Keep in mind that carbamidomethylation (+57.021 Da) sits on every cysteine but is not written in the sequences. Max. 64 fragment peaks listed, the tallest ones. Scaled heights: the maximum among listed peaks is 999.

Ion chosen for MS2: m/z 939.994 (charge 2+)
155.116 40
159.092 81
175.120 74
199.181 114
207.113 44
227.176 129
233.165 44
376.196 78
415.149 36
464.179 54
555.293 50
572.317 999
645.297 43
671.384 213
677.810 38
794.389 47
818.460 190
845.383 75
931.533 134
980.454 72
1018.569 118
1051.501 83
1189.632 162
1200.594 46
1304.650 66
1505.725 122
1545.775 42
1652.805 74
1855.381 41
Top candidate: ILFSNDGNSLFVPVSNR (0.99)
Modified residues: none | Monoisotopic mass: 1877.9636 Da | Share of listed intensity explained: 78% | Backbone bonds with an ion: 11 of 16 | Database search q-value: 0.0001
Peak labels: 175.120 = y1, 199.181 = a2, 227.176 = b2, 376.196 = y3, 464.179 = FSND internal, 555.293 = y5-NH3, 572.317 = y5, 671.384 = y6, 818.460 = y7, 931.533 = y8, 1018.569 = y9, 1189.632 = y11, 1304.650 = y12, 1505.725 = y14, 1652.805 = y15

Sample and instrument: The sample: organism: Plasmodium falciparum; strain: NF54; extract: streptavidin pull-down of biotinylated proteins; method: nanoLC-MS/MS Orbitrap Exploris 480 DDA positive mode. Digest: trypsin. The peptide ions were fragmented by HCD.